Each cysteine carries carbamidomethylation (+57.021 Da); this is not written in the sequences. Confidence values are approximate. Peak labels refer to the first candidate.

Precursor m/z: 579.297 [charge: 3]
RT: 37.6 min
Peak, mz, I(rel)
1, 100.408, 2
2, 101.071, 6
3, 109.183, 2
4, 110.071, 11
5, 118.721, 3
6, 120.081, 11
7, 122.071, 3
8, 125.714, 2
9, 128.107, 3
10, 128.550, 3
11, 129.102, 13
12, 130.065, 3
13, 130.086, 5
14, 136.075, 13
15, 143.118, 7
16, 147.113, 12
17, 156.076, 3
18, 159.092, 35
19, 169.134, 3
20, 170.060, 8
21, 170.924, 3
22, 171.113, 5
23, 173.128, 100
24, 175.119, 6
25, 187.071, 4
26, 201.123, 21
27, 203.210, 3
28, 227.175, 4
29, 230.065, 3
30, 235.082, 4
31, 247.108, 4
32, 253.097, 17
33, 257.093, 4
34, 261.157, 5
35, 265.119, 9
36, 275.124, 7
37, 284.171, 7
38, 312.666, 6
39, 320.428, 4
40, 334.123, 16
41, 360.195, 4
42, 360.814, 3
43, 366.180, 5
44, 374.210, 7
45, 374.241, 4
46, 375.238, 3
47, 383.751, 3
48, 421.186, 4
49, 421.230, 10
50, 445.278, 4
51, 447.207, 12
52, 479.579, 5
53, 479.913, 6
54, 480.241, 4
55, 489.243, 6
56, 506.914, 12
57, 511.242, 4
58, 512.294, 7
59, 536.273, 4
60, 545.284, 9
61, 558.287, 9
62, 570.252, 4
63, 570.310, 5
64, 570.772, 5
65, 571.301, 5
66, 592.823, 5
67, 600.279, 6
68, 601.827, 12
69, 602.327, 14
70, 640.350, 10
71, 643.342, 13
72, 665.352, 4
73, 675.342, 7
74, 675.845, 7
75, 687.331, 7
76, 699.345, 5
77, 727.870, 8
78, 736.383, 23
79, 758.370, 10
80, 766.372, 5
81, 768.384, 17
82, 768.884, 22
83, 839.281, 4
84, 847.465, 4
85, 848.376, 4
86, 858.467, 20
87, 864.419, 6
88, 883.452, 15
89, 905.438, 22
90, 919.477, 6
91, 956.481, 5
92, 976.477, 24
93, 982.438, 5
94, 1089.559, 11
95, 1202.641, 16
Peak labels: {"y1 +K": 147.11, "y2 +H": 284.17, "y3 +H": 421.23, "y4 +H": 558.29, "y5 +E": 687.33, "y6 +A": 758.37, "y7 +F": 905.44, "y8 +A": 976.48, "y9 +L": 1089.56, "y9 2+": 545.28, "y10 +L": 1202.64, "y10 2+": 601.83, "y11 2+ +M(ox)": 675.34, "y12 2+ +W": 768.38, "b2 +TV": 201.12, "y1-H2O": 129.10, "y1-NH3": 130.09, "y9-H2O 2+": 536.27, "y10-H2O 2+": 592.82, "y11-CH4SO 2+": 643.34, "y12-CH4SO 2+": 736.38, "a2": 173.13, "int LL": 227.18, "int HH": 275.12, "int WM(ox)": 334.12, "int M(ox)LL": 374.21, "int LLAF": 445.28, "int WM(ox)L": 447.21, "imm. H": 110.07, "imm. F": 120.08, "imm. W": 159.09, "y10 2+ M+1": 602.33, "y11 2+ M+1": 675.85, "y12 2+ M+1": 768.88}
Best hit: TVWM(ox)LLAFAEHHHK
Estimated confidence: 0.99
Calculated monoisotopic mass: 1734.8664 Da; Intensity explained: 60%; Bonds covered: 12 of 13; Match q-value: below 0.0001; Precursor neutral mass: 1734.869 Da; Residues whose order the peaks leave open: T1-V2

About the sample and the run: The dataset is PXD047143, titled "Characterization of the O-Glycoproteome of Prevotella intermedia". The sample was sourced from Prevotella intermedia ATCC 25611 = DSM 20706. The digest was prepared with trypsin. Acquisition instrument: Orbitrap Fusion Lumos.